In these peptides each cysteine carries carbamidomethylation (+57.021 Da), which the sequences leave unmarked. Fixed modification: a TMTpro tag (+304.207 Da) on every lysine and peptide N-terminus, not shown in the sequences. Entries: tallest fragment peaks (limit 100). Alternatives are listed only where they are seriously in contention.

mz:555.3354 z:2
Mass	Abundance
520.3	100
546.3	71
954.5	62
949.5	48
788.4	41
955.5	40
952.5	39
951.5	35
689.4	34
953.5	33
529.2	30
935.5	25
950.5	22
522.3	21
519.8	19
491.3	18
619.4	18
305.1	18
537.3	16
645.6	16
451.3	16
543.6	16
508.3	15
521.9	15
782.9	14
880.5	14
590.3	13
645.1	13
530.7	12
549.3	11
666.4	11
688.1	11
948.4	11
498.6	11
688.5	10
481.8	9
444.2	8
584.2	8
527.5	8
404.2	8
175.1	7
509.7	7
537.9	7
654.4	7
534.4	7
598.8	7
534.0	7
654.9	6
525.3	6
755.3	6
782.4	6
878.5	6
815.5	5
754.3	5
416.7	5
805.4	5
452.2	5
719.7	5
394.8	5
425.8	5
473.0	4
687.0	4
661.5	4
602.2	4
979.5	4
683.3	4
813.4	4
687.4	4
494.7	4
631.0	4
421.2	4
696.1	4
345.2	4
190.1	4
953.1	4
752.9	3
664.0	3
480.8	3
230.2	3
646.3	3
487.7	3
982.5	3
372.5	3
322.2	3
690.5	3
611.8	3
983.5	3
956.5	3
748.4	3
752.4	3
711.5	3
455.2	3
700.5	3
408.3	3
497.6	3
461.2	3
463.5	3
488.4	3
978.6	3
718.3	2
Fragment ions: 175.1 (y(1)), 305.1 (y(2)-NH3), 322.2 (y(2)), 421.2 (y(3)), 491.3 (b(2)), 520.3 (y(4)), 546.3 (parent-H2O^2), 590.3 (b(3)), 619.4 (y(5)), 689.4 (b(4)), 690.5 (b(4) iso1), 748.4 (y(6)), 788.4 (b(5)), 935.5 (b(6))
Assignment: GEVVVFR (near certain)
Mods: only the fixed ones
Calculated monoisotopic mass: 1108.6565 Da
Matched intensity: 30%
Bond coverage: 6 of 6
Source protein: Signal peptidase I (KY5_5782, A0A291QG76)
Location: 27-33
Protein's organism: Streptomyces formicae
Neutral mass: 1108.656 Da
Residues whose order the peaks leave open: none

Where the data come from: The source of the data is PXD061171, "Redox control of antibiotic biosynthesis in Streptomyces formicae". Source organism: Streptomyces formicae. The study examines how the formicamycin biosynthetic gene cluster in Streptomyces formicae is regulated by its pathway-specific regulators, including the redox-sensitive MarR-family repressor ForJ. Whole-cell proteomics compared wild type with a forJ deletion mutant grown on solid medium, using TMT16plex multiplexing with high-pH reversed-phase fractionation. Recorded for this sample: material: whole-cell biomass; medium: SFM agar; time: 5 days growth. Digestion: trypsin. Tandem mass spectra were obtained on Orbitrap Eclipse by means of CID fragmentation. The fragment scans are low resolution (about ±0.5 m/z).